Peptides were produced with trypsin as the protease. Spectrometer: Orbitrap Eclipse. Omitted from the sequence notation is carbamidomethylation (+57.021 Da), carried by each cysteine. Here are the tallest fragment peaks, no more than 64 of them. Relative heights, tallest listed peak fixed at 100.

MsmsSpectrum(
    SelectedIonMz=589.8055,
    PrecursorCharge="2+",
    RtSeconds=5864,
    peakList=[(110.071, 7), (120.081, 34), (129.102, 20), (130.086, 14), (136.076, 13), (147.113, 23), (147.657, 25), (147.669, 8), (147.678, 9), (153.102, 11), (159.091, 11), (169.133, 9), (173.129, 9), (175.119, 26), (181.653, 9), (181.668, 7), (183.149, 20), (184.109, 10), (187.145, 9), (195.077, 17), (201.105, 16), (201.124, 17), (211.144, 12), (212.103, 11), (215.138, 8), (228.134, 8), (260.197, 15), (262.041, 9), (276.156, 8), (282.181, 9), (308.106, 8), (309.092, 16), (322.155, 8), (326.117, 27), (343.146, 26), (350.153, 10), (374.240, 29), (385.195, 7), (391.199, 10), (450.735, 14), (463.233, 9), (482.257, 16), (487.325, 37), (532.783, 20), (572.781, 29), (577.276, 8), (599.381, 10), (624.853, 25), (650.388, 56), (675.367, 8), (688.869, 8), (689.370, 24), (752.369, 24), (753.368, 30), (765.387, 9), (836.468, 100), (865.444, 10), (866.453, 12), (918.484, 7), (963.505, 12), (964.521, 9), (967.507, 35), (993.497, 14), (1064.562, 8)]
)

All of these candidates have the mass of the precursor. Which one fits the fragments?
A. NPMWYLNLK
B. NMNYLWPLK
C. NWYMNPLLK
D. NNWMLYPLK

Option A: NPMWYLNLK.

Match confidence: 99%
Annotated peaks:
129.102,y(1)-H2O
130.086,y(1)-NH3
136.076,immonium Y
147.113,y(1)
159.091,immonium W
184.109,a(2)
195.077,b(2)-NH3
212.103,b(2)
228.134,int. LN
260.197,y(2)
322.155,int. WY-CO
326.117,b(3)-NH3
343.146,b(3)
350.153,int. WY
374.240,y(3)
391.199,int. YLN
463.233,int. WYL
487.325,y(4)
532.783,y(8)²⁺
577.276,int. WYLN
650.388,y(5)
836.468,y(6)
967.507,y(7)
1064.562,y(8)